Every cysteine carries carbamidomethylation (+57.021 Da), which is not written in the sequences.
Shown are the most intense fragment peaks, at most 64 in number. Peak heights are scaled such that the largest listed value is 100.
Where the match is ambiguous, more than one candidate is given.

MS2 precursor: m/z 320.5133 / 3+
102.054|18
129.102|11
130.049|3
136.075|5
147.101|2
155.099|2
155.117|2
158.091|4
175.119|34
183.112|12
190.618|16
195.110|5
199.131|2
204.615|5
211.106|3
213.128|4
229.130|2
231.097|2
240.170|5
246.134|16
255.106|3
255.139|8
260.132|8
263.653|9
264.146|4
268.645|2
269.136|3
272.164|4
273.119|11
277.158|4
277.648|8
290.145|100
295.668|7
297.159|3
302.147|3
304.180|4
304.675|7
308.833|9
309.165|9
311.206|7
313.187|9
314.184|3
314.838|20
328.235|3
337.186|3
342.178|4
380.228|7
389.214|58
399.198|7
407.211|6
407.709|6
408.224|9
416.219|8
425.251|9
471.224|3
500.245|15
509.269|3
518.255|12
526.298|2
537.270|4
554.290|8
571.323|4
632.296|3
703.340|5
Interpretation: KKANEVDR
Probability correct: 0.99
Chemical formula: C39H70N14O14
Calculated mass: 958.5196 Da
Precursor mass error: -1.6 ppm
Explained intensity: 64%
Observed mass: 958.518 Da
Order taken from the database: none
Fragment ions:
imm(E)	102.054
b2++	129.102
y1-NH3	158.091
y1	175.119
y3++	195.110
b4-NH3++	213.128
b2-NH3	240.170
y2-NH3	273.119
b5-H2O++	277.158
b5-NH3++	277.648
y2	290.145
b3-NH3	311.206
internal-KAN	314.184
p-NH3+++	314.838
b3	328.235
y3	389.214
y7-H2O++	407.211
y7-NH3++	407.709
y7++	416.219
b4-NH3	425.251
y4-H2O	500.245
y4	518.255
b5-NH3	554.290
b5	571.323
y5	632.296
y6	703.340

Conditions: The material is from Homo sapiens. Digestion of the proteins employed trypsin. Fragment ions were generated by HCD.